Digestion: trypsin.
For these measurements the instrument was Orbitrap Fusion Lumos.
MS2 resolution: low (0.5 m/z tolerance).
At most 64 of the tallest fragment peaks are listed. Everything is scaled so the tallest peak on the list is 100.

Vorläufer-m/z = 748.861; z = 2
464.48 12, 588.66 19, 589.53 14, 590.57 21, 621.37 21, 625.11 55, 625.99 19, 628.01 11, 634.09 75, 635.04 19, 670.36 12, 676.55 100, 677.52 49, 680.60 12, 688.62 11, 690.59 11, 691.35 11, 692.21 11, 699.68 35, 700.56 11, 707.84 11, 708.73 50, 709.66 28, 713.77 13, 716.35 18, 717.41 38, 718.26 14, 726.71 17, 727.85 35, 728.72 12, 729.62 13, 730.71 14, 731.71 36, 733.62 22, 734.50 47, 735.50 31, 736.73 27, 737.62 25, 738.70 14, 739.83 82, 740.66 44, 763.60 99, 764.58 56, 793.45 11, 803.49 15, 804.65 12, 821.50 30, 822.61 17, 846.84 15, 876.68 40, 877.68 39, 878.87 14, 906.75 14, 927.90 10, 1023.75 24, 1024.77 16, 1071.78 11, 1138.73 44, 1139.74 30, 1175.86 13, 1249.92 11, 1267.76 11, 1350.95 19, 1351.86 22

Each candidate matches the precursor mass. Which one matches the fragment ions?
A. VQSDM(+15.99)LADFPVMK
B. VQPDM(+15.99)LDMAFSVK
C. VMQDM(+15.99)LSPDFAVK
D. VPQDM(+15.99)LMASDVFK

C
Number of matched b and y ions: 8 for A, 4 for B, 12 for C and 3 for D.

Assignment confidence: near certain, 99%
Annotated peaks:
| m/z | ion |
|---|---|
| 464.48 | y(4) |
| 621.37 | b(5) |
| 634.09 | y(11)^2 |
| 676.55 | y(6) |
| 677.52 | y(6)+i |
| 699.68 | y(12)^2 |
| 717.41 | b(6)-17 |
| 718.26 | b(6)-17+i |
| 734.50 | b(6) |
| 739.83 | precursor-18^2 |
| 763.60 | y(7) |
| 764.58 | y(7)+i |
| 803.49 | b(7)-18 |
| 821.50 | b(7) |
| 822.61 | b(7)+i |
| 876.68 | y(8) |
| 1023.75 | y(9) |
| 1024.77 | y(9)+i |
| 1138.73 | y(10) |
| 1139.74 | y(10)+i |